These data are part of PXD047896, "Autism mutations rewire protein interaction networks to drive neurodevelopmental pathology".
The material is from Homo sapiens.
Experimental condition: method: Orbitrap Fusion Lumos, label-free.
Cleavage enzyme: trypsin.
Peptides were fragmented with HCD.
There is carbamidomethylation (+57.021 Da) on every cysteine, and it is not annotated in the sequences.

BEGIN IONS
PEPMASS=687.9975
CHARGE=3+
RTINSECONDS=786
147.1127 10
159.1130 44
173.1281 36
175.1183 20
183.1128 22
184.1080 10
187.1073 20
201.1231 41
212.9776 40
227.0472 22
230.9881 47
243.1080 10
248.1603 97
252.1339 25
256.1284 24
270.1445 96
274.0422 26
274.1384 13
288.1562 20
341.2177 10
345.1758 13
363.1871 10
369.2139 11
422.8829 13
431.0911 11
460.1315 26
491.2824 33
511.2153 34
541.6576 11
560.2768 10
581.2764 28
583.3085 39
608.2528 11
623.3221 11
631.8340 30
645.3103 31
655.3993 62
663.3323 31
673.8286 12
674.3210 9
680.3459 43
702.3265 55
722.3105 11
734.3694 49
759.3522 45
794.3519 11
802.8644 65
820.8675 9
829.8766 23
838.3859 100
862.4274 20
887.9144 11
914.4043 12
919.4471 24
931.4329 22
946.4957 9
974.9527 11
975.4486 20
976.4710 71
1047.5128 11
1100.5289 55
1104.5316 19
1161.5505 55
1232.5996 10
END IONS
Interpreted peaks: 838.3859 y21 2+, 248.1603 y2, 270.1445 b3-H2O, 976.4710 y11, 802.8644 y20 2+, 1161.5505 y14, 702.3265 y18 2+, 734.3694 y7, 759.3522 y19 2+, 159.1130 int SV-CO, 201.1231 b2, 173.1281 a2, 491.2824 y4, 663.3323 y6, 645.3103 y16 2+, 581.2764 y14 2+, 919.4471 y10, 256.1284 int SSV-H2O, 829.8766 y21-NH3 2+, 931.4329 y23 2+, 183.1128 b2-H2O, 975.4486 y24 2+ M+1, 862.4274 y9, 288.1562 b3, 187.1073 int SV, 1104.5316 y13, 345.1758 y3-H2O, 274.1384 int SSV, 794.3519 y20-NH3 2+, 887.9144 y22 2+, 974.9527 y24 2+, 369.2139 b4-H2O, 1047.5128 y12, 147.1127 y1, 1232.5996 y15, 243.1080 int GGGA, 363.1871 y3
Sequence: LSSVASNGGGAGGAGGGAAGDKDTK 0.99
Modified residues: none
Formula: C81H136N28O35
Calculated monoisotopic mass: 2060.9723 Da
Error: -0.8 ppm
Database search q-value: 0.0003
Protein: Zinc finger protein 503 (ZNF503, Q96F45)
Protein positions: 134-158
Organism: Homo sapiens
Neutral mass: 2060.971 Da